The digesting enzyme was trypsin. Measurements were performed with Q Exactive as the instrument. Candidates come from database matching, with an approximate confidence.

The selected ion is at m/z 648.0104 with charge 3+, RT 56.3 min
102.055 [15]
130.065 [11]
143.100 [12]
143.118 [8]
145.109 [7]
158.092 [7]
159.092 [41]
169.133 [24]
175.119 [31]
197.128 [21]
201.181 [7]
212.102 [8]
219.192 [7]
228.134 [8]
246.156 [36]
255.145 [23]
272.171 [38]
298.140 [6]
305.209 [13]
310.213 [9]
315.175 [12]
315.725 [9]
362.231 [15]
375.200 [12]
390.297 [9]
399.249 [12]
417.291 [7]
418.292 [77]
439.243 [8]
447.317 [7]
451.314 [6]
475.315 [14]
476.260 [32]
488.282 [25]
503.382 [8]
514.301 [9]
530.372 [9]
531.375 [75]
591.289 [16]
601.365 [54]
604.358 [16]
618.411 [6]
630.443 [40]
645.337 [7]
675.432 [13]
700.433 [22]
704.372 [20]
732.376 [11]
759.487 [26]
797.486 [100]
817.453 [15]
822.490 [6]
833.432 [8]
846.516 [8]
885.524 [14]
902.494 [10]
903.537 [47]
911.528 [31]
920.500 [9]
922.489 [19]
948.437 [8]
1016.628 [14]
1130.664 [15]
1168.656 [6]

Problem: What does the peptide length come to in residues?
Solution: 15 residues long.

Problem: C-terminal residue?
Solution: Arginine (R)

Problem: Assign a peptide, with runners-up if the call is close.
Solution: (+304.21)-LLSGFTADTSMLEPR (99%)

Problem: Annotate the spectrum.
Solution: 102.055: imm(E), 158.092: y1-NH3, 175.119: y1, 255.145: y2-NH3, 272.171: y2, 305.209: tag ion, 390.297: a1, 418.292: b1, 503.382: a2, 514.301: y4, 531.375: b2, 618.411: b3, 645.337: y5, 675.432: b4, 732.376: y6, 822.490: b5, 833.432: y7, 948.437: y8

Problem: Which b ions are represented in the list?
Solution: b1, b2, b3, b4 and b5.